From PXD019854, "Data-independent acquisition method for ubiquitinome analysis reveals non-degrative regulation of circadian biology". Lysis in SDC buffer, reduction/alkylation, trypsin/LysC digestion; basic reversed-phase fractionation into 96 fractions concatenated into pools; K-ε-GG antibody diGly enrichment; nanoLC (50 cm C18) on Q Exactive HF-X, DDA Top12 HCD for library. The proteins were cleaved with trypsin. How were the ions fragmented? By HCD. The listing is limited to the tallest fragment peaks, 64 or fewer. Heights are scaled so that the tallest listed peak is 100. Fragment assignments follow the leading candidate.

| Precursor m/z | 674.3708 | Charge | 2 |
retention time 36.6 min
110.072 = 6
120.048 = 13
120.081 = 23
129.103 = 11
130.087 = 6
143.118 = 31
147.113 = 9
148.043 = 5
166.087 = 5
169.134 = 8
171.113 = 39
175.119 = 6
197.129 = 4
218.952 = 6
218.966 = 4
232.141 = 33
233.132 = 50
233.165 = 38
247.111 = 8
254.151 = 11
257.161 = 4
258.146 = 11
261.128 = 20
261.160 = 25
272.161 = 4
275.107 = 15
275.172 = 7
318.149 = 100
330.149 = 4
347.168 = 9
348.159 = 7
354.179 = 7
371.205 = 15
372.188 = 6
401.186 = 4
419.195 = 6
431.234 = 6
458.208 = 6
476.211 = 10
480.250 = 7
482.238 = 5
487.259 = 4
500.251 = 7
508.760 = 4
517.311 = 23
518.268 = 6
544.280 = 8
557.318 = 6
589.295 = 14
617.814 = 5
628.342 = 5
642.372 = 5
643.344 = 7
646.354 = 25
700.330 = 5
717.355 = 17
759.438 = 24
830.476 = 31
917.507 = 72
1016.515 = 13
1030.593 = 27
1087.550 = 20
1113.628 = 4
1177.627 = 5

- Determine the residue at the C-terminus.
  That is lysine (K).

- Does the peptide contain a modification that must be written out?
  Yes. Reportable: oxidation on M3 and a diglycine remnant of ubiquitin on K9.

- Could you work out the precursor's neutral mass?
  First m/z − 1.00728, then × 2: 1346.727 Da.

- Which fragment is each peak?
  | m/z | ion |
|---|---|
| 147.113 | y1 +K |
| 275.172 | y2 +Q |
| 517.311 | y3 +K[GG] |
| 646.354 | y4 +E |
| 759.438 | y5 +I |
| 830.476 | y6 +A |
| 917.507 | y7 +S |
| 1030.593 | y8 +I |
| 1177.627 | y9 +M[Oxidation] |
| 171.113 | b2 +AV |
| 318.149 | b3 +M[Oxidation] |
| 431.234 | b4 +I |
| 518.268 | b5 +S |
| 129.103 | y1-18 |
| 130.087 | y1-17 |
| 257.161 | y2-18 |
| 258.146 | y2-17 |
| 628.342 | y4-18 |
| 1113.628 | y9-64 |
| 254.151 | b3-64 |
| 500.251 | b5-18 |
| 143.118 | a2 |
| 642.372 | prec-64^2+ |
| 233.132 | int. M[Oxidation]I-28 |
| 247.111 | int. VM[Oxidation] |
| 261.128 | int. M[Oxidation]I |
| 272.161 | int. ISA |
| 330.149 | int. M[Oxidation]IS-18 |
| 348.159 | int. M[Oxidation]IS |
| 354.179 | int. EK[GG]-18 |
| 371.205 | int. K[GG]Q |
| 372.188 | int. EK[GG] |
| 419.195 | int. M[Oxidation]ISA |

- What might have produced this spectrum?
  AVM[Oxidation]ISAIEK[GG]QK - near certain

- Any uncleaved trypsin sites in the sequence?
  There are none.

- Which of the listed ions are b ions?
  b2, b3, b4 and b5.

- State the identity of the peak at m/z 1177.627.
  The peak at m/z 1177.627 comes from y9, that is, the last 9 residues (MISAIEKQK), charge 1+.

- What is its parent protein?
  Splicing factor 3B subunit 3 (SF3B3, Q15393), residues 129 to 139.